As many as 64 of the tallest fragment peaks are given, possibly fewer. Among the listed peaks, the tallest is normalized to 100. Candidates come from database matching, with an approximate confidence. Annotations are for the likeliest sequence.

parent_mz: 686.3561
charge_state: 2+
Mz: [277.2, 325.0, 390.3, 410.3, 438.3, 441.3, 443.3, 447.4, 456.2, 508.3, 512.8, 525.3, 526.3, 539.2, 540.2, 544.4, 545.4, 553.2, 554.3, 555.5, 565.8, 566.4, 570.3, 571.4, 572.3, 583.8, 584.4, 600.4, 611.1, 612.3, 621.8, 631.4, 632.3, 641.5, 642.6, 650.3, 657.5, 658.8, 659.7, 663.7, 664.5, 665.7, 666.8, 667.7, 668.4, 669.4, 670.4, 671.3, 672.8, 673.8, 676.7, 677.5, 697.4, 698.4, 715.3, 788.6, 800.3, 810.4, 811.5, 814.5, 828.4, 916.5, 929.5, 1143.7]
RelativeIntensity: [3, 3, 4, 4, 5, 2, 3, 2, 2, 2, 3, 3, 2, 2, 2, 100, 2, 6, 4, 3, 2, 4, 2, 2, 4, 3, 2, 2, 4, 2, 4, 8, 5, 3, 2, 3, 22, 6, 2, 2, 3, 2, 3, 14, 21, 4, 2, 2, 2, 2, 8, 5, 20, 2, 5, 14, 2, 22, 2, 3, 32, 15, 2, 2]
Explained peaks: y3 +TNR 390.3, y4 +G 447.4, y5 +P 544.4, y6 +L 657.5, y7 +M 788.6, y8 +Q 916.5, y11 +GGL 1143.7, b5 456.2, b6 +Q 584.4, b7 +M 715.3, b8 +L 828.4, b5-H2O 438.3, b6-H2O 566.4, b7-H2O 697.4, b8-H2O 810.4, y5 isotope 545.4
Proposed sequence: EVGGLQMLPGTNR
Probability: 0.99
PTMs: none | Formula: C57H98N18O19S | Calculated monoisotopic mass: 1370.6976 Da

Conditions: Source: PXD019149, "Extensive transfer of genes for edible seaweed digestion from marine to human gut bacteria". The sample was sourced from Bacteroides thetaiotaomicron. Experimental condition: strain: 3731. The protease here was trypsin. The peptides were measured on LTQ Orbitrap Classic. Fragment tolerance: 0.5 m/z.